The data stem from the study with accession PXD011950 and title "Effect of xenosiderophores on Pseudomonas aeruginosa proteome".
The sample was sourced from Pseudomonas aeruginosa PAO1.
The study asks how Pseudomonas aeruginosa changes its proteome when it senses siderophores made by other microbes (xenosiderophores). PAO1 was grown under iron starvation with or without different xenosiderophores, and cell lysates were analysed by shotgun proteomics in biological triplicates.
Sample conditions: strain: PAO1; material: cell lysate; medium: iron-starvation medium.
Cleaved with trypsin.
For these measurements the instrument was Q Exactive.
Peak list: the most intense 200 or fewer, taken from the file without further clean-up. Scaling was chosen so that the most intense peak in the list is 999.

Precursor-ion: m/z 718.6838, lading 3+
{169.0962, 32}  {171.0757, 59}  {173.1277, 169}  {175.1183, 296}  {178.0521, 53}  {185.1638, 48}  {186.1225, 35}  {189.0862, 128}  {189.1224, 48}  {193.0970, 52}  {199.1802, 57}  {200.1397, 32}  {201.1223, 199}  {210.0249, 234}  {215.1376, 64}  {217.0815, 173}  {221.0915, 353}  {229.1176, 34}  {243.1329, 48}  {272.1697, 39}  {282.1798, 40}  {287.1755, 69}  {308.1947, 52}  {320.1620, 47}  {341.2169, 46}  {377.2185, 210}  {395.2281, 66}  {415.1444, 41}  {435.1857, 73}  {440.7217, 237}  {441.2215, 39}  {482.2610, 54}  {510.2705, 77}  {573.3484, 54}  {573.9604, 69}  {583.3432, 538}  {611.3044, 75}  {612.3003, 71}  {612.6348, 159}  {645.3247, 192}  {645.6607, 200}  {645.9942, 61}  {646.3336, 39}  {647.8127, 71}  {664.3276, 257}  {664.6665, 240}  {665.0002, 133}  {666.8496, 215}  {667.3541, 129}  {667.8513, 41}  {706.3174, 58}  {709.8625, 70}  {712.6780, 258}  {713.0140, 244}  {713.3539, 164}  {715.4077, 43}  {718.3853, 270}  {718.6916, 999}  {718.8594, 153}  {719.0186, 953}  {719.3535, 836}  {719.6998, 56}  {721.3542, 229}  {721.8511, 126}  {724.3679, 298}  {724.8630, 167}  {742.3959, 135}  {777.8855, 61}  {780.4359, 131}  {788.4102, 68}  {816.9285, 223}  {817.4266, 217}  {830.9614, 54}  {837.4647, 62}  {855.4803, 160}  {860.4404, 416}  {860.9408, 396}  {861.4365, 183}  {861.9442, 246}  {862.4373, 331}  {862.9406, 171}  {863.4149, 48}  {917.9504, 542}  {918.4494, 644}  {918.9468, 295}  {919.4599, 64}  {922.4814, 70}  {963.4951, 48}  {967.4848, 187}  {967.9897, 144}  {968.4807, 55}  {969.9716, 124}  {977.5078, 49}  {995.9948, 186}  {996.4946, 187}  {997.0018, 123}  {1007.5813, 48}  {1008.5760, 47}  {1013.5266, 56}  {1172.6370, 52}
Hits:
#1 YGVDSGKDLAEMSLDELRR (confidence 90%)
Mods: none
Chemical formula: C90H148N26O33S
Calculated mass: 2153.0423 Da
Error: -5.9 ppm
Matched intensity: 49%
Bonds covered: 11 of 18
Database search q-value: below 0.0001
Species: Pseudomonas aeruginosa
Measured neutral mass: 2153.030 Da
Explained peaks: 175.1183: y1; 573.3484: y4; 287.1755: y4^2; 510.2705: y8^2; 666.8496: y11^2; 724.3679: y12^2; 788.4102: y13^2; 816.9285: y14^2; 860.4404: y15^2; 917.9504: y16^2; 612.3003: y16^3; 967.4848: y17^2; 645.3247: y17^3; 995.9948: y18^2; 221.0915: b2; 320.1620: b3; 435.1857: b4; 193.0970: a2; 712.6780: precursor-H2O^3; 718.6916: precursor^3; 645.6607: y17^3 M+1; 645.9942: y17^3 M+2; 646.3336: y17^3 M+3; 667.3541: y11^2 M+1; 667.8513: y11^2 M+2; 713.0140: precursor-H2O^3 M+1; 713.3539: precursor-H2O^3 M+2; 724.8630: y12^2 M+1; 817.4266: y14^2 M+1; 860.9408: y15^2 M+1; 861.4365: y15^2 M+2; 861.9442: y15^2 M+3; 918.4494: y16^2 M+1; 918.9468: y16^2 M+2; 967.9897: y17^2 M+1; 996.4946: y18^2 M+1; 997.0018: y18^2 M+2